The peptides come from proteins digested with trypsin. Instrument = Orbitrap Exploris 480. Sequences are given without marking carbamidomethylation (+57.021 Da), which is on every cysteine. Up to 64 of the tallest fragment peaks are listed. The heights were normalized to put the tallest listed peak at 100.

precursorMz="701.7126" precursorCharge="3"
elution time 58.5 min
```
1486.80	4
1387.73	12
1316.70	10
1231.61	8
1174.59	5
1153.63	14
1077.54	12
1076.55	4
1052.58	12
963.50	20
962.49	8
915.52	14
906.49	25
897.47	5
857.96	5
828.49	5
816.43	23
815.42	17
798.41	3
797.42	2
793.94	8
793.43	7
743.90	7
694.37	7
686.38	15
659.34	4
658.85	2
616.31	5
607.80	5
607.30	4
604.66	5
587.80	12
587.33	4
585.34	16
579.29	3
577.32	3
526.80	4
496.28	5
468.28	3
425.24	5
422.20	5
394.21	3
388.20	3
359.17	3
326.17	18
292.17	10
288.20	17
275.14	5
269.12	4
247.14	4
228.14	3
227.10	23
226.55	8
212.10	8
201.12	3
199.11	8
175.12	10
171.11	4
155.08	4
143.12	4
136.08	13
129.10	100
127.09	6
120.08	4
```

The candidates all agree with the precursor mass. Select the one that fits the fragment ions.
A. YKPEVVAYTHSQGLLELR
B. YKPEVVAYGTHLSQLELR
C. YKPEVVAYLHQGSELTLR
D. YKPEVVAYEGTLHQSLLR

A
Matched fragment ions of the b and y series: 18 for A, 14 for B, 14 for C and 14 for D.

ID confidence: secure, 99%
Annotation: Imm-Y (136.08) | y1 (175.12) | b2-NH3 (275.14) | y2 (288.20) | b2 (292.17) | PEV internal (326.17) | PEVV internal (425.24) | PEVVA internal (496.28) | y9 2+ (526.80) | y10 2+ (577.32) | y16 3+ (604.66) | y11 2+ (658.85) | PEVVAY internal (659.34) | y12 2+ (694.37) | y13 2+ (743.90) | y14 2+ (793.43) | y14 2+ isotope (793.94) | y7 (828.49) | y15 2+ (857.96) | y16-H2O 2+ (897.47) | y16 2+ (906.49) | y8 (915.52) | y9 (1052.58) | y10 (1153.63) | y11 (1316.70) | y12 (1387.73) | y13 (1486.80)